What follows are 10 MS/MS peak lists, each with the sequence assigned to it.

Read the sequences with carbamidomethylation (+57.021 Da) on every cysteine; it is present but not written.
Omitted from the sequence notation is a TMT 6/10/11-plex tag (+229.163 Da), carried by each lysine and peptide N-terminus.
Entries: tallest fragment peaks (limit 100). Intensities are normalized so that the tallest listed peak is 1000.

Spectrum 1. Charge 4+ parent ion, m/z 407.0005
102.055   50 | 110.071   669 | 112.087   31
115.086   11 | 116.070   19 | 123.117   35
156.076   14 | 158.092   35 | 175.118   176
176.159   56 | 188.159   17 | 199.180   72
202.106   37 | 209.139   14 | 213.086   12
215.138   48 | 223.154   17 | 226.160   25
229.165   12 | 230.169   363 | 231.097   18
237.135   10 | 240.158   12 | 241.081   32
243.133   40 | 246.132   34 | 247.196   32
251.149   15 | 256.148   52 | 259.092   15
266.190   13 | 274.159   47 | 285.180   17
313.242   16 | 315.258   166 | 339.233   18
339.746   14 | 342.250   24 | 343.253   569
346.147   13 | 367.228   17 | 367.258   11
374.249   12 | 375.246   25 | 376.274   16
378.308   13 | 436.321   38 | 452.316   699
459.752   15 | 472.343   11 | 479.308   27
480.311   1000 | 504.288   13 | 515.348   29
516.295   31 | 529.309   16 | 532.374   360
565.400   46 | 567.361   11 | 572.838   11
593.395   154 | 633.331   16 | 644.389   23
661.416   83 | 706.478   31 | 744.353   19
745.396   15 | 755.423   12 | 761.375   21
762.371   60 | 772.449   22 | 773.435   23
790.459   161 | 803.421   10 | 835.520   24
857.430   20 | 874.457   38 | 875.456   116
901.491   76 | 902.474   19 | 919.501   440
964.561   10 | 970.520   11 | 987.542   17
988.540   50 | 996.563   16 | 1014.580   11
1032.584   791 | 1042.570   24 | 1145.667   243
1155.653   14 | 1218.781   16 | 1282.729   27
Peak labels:
y1+: 175.118
y2+: 532.374
y3+: 661.416
y4+: 790.459
y5+: 919.501
y6+: 1032.584
y7+: 1145.667
y8+: 1282.729
b1+: 343.253
b2+: 480.311
b3+: 593.395
b4+: 706.478
b5+: 835.520
b6+: 964.561
y1-NH3+: 158.092
y2-NH3+: 515.348
y3-NH3+: 644.389
y4-H2O+: 772.449
y4-NH3+: 773.435
y5-H2O+: 901.491
y5-NH3+: 902.474
y6-H2O+: 1014.580
a1+: 315.258
a2+: 452.316
a3+: 565.400
int. LE-CO: 215.138
int. HL-CO: 223.154
int. EE-CO: 231.097
int. EE-H2O: 241.081
int. LE: 243.133
int. HL: 251.149
int. EE: 259.092
immonium E: 102.055
immonium H: 110.071
immonium R-NH3: 112.087
tag ion: 230.169
Candidate: LHLLEEEKR [0.99]

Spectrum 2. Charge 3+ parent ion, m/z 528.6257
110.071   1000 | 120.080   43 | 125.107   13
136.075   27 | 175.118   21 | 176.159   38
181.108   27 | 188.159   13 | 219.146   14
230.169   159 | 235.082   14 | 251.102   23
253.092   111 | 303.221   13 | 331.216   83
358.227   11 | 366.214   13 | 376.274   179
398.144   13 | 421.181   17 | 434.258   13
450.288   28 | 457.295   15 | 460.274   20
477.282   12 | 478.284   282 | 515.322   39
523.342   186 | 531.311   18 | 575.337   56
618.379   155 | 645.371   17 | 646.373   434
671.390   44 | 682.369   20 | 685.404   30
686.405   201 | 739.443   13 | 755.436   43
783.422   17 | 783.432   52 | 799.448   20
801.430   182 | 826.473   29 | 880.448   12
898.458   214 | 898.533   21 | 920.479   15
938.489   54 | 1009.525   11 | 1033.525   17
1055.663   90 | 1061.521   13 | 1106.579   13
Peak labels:
y1+: 376.274
y2+: 523.342
y3+: 686.405
y4+: 801.430
y5+: 938.489
y6+: 1009.525
y7+: 1106.579
b1+: 331.216
b2+: 478.284
b3+: 575.337
b4+: 646.373
b5+: 783.432
b6+: 898.458
b7+: 1061.521
y4-H2O+: 783.422
y5-H2O+: 920.479
b2-H2O+: 460.274
b6-H2O+: 880.448
a1+: 303.221
a2+: 450.288
a4+: 618.379
a5+: 755.436
a7+: 1033.525
int. HD: 253.092
int. PAHD: 421.181
immonium H: 110.071
immonium F: 120.080
immonium Y: 136.075
tag ion: 230.169
Candidate: TFPAHDYFK [0.99]

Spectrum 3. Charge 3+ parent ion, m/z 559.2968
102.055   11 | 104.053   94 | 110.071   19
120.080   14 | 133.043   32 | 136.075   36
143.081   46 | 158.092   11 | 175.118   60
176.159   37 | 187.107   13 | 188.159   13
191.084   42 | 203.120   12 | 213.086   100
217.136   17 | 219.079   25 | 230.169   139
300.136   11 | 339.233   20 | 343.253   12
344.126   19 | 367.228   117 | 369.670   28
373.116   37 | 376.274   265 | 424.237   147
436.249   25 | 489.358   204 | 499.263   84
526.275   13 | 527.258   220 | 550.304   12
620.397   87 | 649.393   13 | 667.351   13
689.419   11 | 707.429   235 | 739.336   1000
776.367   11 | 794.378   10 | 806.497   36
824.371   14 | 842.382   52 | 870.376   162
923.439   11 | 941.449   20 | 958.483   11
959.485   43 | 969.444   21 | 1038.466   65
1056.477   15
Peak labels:
y1+: 376.274
y2+: 489.358
y3+: 620.397
y4+: 707.429
y5+: 806.497
b1+: 367.228
b2+: 527.258
b4+: 739.336
b5+: 870.376
b6+: 969.444
b7+: 1056.477
y4-H2O+: 689.419
b7-H2O+: 1038.466
a1+: 339.233
a2+: 499.263
a5+: 842.382
a6+: 941.449
int. VS: 187.107
int. SM-CO: 191.084
int. PD: 213.086
int. SM: 219.079
int. PDM: 344.126
int. CPD: 373.116
immonium M: 104.053
immonium H: 110.071
immonium C(cam): 133.043
tag ion: 230.169
Candidate: HCPDMVSMIK [0.99]

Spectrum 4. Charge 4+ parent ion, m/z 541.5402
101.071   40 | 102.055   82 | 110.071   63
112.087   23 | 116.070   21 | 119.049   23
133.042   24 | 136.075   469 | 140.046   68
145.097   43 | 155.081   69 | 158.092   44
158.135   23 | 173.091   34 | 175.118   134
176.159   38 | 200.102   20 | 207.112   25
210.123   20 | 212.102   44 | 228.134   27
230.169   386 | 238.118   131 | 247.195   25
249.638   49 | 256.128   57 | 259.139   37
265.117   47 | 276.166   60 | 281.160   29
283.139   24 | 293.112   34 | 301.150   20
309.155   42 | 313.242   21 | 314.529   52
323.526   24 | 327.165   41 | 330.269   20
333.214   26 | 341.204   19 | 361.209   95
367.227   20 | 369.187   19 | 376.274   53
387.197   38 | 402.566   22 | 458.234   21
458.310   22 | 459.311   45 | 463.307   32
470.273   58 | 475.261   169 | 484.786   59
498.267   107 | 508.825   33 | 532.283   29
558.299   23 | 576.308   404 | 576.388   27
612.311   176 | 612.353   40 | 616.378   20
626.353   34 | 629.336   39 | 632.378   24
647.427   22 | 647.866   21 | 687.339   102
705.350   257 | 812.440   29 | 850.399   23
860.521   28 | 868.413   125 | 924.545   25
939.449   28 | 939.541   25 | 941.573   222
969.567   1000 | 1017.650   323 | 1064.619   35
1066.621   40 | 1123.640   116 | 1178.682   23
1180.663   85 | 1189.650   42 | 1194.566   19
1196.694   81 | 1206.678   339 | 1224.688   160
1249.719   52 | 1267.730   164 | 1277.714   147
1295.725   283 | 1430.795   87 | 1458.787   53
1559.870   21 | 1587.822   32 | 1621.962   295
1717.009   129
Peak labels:
y1+: 175.118
y2+: 276.166
y4+: 475.261
y5+: 576.308
y6+: 705.350
y7+: 868.413
y8+: 939.449
y11+: 1194.566
b1+: 361.209
b2+: 498.267
b2++: 249.638
b3+: 612.311
b4+: 969.567
b5+: 1066.621
b6+: 1123.640
b7+: 1224.688
b8+: 1295.725
b9+: 1458.787
b10+: 1587.822
y1-NH3+: 158.092
y2-NH3+: 259.139
y3-NH3+: 387.197
y4-NH3+: 458.234
y5-H2O+: 558.299
y6-H2O+: 687.339
y7-H2O+: 850.399
b7-H2O+: 1206.678
b8-H2O+: 1277.714
a1+: 333.214
a2+: 470.273
a4+: 941.573
a7+: 1196.694
a8+: 1267.730
a9+: 1430.795
int. TA-CO: 145.097
int. PG: 155.081
int. TA: 173.091
int. AQ: 200.102
int. PGT-H2O: 238.118
int. PGT: 256.128
int. YE-CO: 265.117
int. TAQ-H2O: 283.139
int. YE: 293.112
int. TAQ: 301.150
int. PGTA: 327.165
immonium Q: 101.071
immonium E: 102.055
immonium H: 110.071
immonium R-NH3: 112.087
immonium Y: 136.075
tag ion: 230.169
Candidate: MHNKPGTAYETAQTR [0.99]

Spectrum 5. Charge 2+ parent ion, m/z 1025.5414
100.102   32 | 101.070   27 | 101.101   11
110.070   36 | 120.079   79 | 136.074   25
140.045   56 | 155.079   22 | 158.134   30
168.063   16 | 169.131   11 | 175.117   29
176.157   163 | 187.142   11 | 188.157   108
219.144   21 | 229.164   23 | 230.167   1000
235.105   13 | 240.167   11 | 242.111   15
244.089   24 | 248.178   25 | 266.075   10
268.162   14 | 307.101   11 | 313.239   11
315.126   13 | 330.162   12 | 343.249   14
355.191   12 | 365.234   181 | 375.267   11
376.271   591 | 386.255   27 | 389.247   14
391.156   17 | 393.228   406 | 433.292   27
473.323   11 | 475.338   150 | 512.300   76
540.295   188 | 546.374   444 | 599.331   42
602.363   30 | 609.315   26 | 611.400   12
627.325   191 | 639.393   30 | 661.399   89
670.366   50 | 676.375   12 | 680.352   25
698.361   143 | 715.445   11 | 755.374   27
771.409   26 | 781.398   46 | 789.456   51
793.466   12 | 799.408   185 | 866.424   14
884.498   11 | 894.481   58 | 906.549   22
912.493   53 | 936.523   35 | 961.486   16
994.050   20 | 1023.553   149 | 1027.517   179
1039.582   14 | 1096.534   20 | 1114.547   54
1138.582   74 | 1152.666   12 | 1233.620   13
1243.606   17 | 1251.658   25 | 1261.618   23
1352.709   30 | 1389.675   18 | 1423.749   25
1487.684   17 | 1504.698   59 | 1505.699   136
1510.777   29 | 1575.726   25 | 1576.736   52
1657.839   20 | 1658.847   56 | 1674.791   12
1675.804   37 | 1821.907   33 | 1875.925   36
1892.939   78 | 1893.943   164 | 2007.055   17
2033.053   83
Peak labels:
y1+: 376.271
y2+: 475.338
y3+: 546.374
y4+: 661.399
y5+: 789.456
y6+: 936.523
y7+: 1023.553
y8+: 1138.582
y9+: 1251.658
y10+: 1352.709
y11+: 1423.749
y12+: 1510.777
y13+: 1657.839
b1+: 393.228
b2+: 540.295
b3+: 627.325
b4+: 698.361
b5+: 799.408
b6+: 912.493
b7+: 1027.517
b8+: 1114.547
b9+: 1261.618
b10+: 1389.675
b11+: 1504.698
b12+: 1575.726
b13+: 1674.791
b3-H2O+: 609.315
b4-H2O+: 680.352
b5-H2O+: 781.398
b6-H2O+: 894.481
b8-H2O+: 1096.534
b9-H2O+: 1243.606
a1+: 365.234
a2+: 512.300
a3+: 599.331
a4+: 670.366
a5+: 771.409
a6+: 884.498
a9+: 1233.620
int. FS: 235.105
int. QD: 244.089
int. QDA: 315.126
int. TID: 330.162
int. FQD: 391.156
immonium Q: 101.070
immonium F: 120.079
immonium Y: 136.074
tag ion: 230.167
Candidate: YFSATIDSFQDAVK [0.99]

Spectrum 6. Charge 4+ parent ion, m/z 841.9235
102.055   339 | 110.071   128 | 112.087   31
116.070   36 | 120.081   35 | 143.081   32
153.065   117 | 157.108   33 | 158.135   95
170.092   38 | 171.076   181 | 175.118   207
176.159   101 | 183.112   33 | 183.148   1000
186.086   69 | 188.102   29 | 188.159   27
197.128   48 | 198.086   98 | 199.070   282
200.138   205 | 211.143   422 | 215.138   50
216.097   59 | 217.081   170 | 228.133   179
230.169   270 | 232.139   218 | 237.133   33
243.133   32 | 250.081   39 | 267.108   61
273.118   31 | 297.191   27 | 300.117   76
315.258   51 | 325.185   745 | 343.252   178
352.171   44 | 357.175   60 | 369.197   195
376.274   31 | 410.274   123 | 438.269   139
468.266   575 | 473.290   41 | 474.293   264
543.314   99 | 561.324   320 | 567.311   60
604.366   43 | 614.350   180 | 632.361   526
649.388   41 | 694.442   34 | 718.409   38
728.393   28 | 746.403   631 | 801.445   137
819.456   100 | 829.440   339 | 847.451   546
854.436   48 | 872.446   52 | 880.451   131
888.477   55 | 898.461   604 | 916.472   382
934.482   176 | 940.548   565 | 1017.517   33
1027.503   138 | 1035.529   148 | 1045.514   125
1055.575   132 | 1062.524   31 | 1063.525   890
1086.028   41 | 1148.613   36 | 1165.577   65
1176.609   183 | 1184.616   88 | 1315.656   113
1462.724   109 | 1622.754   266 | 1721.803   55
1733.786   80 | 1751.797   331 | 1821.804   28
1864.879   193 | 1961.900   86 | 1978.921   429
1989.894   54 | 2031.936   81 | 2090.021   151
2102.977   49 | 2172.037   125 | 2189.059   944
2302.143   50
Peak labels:
y1+: 175.118
y2+: 232.139
y3+: 369.197
y4+: 468.266
y6+: 940.548
y7+: 1055.575
y8+: 1184.616
y9+: 1315.656
y10+: 1462.724
y11+: 1622.754
y12+: 1751.797
y13+: 1864.879
y14+: 1978.921
y16+: 2189.059
y17+: 2302.143
b1+: 343.252
b2+: 474.293
b3+: 561.324
b4+: 632.361
b5+: 746.403
b6+: 847.451
b7+: 934.482
b8+: 1063.525
b9+: 1176.609
y1-H2O+: 157.108
y3-NH3+: 352.171
y12-H2O+: 1733.786
y14-NH3+: 1961.900
y16-NH3+: 2172.037
y16-H2O++: 1086.028
b3-H2O+: 543.314
b4-H2O+: 614.350
b5-H2O+: 728.393
b6-H2O+: 829.440
b7-H2O+: 916.472
b8-H2O+: 1045.514
a1+: 315.258
a4+: 604.366
a5+: 718.409
a6+: 819.456
a8+: 1035.529
a9+: 1148.613
int. IP-CO: 183.148
int. AN: 186.086
int. NT-CO: 188.102
int. NT-H2O: 198.086
int. SE-H2O: 199.070
int. IN-CO: 200.138
int. IP: 211.143
int. EI-CO: 215.138
int. NT: 216.097
int. SE: 217.081
int. IN: 228.133
int. VH: 237.133
int. EI: 243.133
int. SAN: 273.118
int. PIN: 325.185
int. NIE: 357.175
int. IPIN: 438.269
int. DK: 473.290
int. PINIE: 567.311
immonium E: 102.055
immonium H: 110.071
immonium R-NH3: 112.087
immonium F: 120.081
tag ion: 230.169
Candidate: LMSANTSEIPINIECFMEDKDVHGR [0.99]

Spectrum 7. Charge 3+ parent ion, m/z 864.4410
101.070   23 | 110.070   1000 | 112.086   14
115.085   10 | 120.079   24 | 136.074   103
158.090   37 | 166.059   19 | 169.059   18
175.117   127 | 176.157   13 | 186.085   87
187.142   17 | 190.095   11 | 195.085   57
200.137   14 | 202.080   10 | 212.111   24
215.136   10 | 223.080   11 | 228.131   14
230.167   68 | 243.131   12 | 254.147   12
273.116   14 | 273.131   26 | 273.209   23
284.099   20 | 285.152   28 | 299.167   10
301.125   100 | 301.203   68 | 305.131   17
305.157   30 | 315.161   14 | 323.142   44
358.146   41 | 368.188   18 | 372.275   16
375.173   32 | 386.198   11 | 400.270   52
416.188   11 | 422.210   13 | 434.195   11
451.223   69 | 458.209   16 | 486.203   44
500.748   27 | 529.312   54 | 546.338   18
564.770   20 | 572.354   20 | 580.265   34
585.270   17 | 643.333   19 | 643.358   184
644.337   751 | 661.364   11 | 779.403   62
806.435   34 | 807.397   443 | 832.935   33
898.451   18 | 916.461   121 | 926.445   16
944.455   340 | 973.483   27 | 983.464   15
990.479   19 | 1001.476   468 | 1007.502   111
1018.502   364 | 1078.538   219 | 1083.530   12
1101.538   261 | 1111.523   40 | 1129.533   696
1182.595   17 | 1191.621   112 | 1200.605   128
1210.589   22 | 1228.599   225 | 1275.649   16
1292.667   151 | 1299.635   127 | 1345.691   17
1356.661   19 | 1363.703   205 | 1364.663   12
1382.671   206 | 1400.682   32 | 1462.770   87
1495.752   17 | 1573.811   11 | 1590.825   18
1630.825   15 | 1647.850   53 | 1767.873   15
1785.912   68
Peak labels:
y1+: 175.117
y3+: 451.223
y4+: 580.265
y6+: 806.435
y8+: 1007.502
y9+: 1078.538
y10+: 1191.621
y11+: 1292.667
y12+: 1363.703
y13+: 1462.770
y14+: 1590.825
y15+: 1647.850
b1+: 301.203
b2+: 400.270
b3+: 529.312
b4+: 644.337
b5+: 807.397
b6+: 944.455
b7+: 1001.476
b8+: 1129.533
b9+: 1228.599
b10+: 1299.635
b11+: 1400.682
y1-NH3+: 158.090
y2-NH3+: 305.157
y3-NH3+: 434.195
y8-NH3+: 990.479
y11-NH3+: 1275.649
y12-H2O+: 1345.691
y14-NH3+: 1573.811
y15-NH3+: 1630.825
b6-H2O+: 926.445
b7-H2O+: 983.464
b8-H2O+: 1111.523
b9-H2O+: 1210.589
b11-H2O+: 1382.671
b12-H2O+: 1495.752
b15-H2O+: 1767.873
a1+: 273.209
a2+: 372.275
a5+: 779.403
a6+: 916.461
a7+: 973.483
a8+: 1101.538
a9+: 1200.605
int. GQ: 186.085
int. TI-CO: 187.142
int. HG: 195.085
int. QV-CO: 200.137
int. NS: 202.080
int. TI: 215.136
int. QV: 228.131
int. LE: 243.131
int. ANS: 273.116
int. YH-CO: 273.131
int. GQV: 285.152
int. QVA: 299.167
int. YH: 301.125
int. NSL: 315.161
int. HGQ: 323.142
int. YHG: 358.146
int. IANS: 386.198
int. HGQV: 422.210
int. YHGQ: 486.203
immonium Q: 101.070
immonium H: 110.070
immonium R-NH3: 112.086
immonium F: 120.079
immonium Y: 136.074
tag ion: 230.167
Candidate: AVEDYHGQVATIANSLLEEFR [0.99]

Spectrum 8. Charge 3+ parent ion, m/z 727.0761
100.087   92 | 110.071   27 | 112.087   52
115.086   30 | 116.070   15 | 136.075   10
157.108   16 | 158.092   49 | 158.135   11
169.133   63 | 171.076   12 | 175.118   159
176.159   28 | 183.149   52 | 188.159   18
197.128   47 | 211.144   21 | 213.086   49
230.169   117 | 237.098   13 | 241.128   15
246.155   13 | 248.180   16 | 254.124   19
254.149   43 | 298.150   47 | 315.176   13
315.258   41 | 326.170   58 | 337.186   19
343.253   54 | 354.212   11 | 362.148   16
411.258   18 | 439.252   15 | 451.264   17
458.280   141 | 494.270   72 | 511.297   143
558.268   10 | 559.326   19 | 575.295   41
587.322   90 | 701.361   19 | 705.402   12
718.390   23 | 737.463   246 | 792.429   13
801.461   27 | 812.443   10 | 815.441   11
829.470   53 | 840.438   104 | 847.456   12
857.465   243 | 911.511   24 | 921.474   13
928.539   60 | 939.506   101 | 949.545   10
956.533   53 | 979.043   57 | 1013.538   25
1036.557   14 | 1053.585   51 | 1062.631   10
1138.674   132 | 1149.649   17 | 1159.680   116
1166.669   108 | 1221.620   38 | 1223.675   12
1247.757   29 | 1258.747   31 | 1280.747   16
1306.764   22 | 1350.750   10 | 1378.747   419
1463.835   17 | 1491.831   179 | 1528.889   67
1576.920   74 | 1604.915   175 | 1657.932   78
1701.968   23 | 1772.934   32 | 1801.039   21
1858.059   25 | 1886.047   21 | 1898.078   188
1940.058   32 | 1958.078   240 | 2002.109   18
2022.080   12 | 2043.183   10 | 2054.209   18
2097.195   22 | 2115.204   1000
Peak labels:
y1+: 175.118
y5+: 575.295
y7+: 801.461
y9+: 1013.538
y11+: 1223.675
b1+: 343.253
b2+: 458.280
b3+: 587.322
b4+: 701.361
b5+: 857.465
b6+: 956.533
b7+: 1053.585
b8+: 1166.669
b10+: 1378.747
b11+: 1491.831
b12+: 1604.915
b13+: 1701.968
b14+: 1801.039
b15+: 1858.059
y1-H2O+: 157.108
y1-NH3+: 158.092
y3-CH4SO+: 315.176
y3-NH3+: 362.148
y5-CH4SO+: 511.297
y5-NH3+: 558.268
y7-CH4SO+: 737.463
y9-CH4SO+: 949.545
y10-CH4SO+: 1062.631
y11-CH4SO+: 1159.680
y12-CH4SO+: 1258.747
y14-CH4SO+: 1528.889
y15-CH4SO+: 1657.932
b5-NH3+: 840.438
b6-NH3+: 939.506
b7-NH3+: 1036.557
b8-NH3+: 1149.649
a1+: 315.258
a3+: 559.326
a5+: 829.470
a6+: 928.539
a8+: 1138.674
a10+: 1350.750
a11+: 1463.835
a12+: 1576.920
int. PVG: 254.149
int. IPD: 326.170
int. IPDL: 439.252
immonium R-NH3: 112.087
tag ion: 230.169
Candidate: IDENRVPIPDLIPVGM(ox)R [0.99]

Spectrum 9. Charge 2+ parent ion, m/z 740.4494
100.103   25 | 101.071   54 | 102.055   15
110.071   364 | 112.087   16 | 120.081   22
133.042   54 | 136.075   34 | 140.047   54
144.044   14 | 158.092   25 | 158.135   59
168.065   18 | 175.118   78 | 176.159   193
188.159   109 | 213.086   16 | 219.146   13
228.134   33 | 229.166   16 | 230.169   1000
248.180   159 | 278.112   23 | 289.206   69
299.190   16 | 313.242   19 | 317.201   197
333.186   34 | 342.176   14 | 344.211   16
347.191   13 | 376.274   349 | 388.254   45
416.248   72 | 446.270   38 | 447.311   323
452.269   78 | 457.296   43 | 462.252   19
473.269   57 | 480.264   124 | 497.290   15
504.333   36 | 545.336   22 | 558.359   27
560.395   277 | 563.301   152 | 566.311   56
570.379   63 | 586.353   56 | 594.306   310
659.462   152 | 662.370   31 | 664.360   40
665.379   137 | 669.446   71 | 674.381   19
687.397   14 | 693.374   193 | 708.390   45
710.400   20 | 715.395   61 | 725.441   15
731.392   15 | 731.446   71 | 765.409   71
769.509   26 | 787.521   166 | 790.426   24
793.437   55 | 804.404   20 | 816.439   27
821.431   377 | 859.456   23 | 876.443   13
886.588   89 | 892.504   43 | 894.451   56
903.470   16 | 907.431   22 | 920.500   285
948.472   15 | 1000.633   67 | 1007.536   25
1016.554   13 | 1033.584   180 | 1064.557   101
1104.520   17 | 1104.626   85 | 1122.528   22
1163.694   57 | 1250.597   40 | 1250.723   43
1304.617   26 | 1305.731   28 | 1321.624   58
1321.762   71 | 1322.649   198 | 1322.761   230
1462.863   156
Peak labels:
y1+: 376.274
y2+: 447.311
y3+: 560.395
y4+: 659.462
y5+: 787.521
y6+: 886.588
y7+: 1000.633
y8+: 1163.694
b1+: 317.201
b2+: 480.264
b3+: 594.306
b4+: 693.374
b5+: 821.431
b6+: 920.500
b7+: 1033.584
b8+: 1104.626
b2-H2O+: 462.252
b5-NH3+: 804.404
b6-NH3+: 903.470
b7-NH3+: 1016.554
a1+: 289.206
a2+: 452.269
a3+: 566.311
a4+: 665.379
a5+: 793.437
a6+: 892.504
precursor-H2O++: 731.446
int. VQ: 228.134
int. YN: 278.112
int. NVQ: 342.176
immonium Q: 101.071
immonium Y: 136.075
tag ion: 230.169
Candidate: SYNVQVIAK [0.99]

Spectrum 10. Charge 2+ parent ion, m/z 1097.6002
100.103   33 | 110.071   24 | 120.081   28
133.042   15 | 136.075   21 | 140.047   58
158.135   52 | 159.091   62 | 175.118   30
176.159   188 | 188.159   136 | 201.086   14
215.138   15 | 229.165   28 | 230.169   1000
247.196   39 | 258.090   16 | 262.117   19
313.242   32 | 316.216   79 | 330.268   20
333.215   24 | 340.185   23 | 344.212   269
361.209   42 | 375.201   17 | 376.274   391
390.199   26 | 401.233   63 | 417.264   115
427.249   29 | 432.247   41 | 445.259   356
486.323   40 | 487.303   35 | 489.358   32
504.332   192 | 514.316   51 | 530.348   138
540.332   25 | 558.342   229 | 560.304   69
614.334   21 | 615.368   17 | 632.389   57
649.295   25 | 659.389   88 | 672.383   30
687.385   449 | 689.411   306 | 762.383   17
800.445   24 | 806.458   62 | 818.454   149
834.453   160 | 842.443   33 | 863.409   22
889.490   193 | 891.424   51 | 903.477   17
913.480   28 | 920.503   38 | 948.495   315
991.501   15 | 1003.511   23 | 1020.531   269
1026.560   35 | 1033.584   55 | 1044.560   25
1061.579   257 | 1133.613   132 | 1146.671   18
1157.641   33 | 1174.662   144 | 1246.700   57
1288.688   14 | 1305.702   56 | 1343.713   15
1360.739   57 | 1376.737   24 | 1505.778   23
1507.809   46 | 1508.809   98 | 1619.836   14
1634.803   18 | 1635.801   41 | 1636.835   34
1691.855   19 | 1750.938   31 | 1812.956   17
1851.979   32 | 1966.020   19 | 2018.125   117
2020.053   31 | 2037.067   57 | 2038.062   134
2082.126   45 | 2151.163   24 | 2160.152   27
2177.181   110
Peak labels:
y1+: 376.274
y2+: 504.332
y3+: 632.389
y4+: 689.411
y5+: 818.454
y6+: 889.490
y7+: 1020.531
y8+: 1133.613
y9+: 1246.700
y10+: 1360.739
y11+: 1507.809
y12+: 1636.835
b1+: 344.212
b2+: 445.259
b3+: 558.342
b4+: 687.385
b5+: 834.453
b6+: 948.495
b7+: 1061.579
b8+: 1174.662
b9+: 1305.702
b10+: 1376.737
b11+: 1505.778
y2-H2O+: 486.323
y2-NH3+: 487.303
y3-NH3+: 615.368
y4-NH3+: 672.383
y5-H2O+: 800.445
y7-NH3+: 1003.511
y10-NH3+: 1343.713
y12-NH3+: 1619.836
b2-H2O+: 427.249
b3-H2O+: 540.332
b7-NH3+: 1044.560
b8-NH3+: 1157.641
a1+: 316.216
a2+: 417.264
a3+: 530.348
a4+: 659.389
a5+: 806.458
a6+: 920.503
a7+: 1033.584
a8+: 1146.671
int. AE: 201.086
int. TL: 215.138
int. FN: 262.117
int. FNL: 375.201
int. LEF: 390.199
immonium F: 120.081
tag ion: 230.169
Candidate: NTLEFNLIMAEGQQK [0.99]

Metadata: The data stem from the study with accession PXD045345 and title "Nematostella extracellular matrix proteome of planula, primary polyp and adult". The biological source of the sample is Nematostella vectensis. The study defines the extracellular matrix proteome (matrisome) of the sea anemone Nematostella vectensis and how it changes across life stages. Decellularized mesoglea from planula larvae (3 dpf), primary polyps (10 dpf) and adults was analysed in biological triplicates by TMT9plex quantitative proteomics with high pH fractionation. Digestion was done with trypsin. Measurements were performed with Q Exactive as the instrument.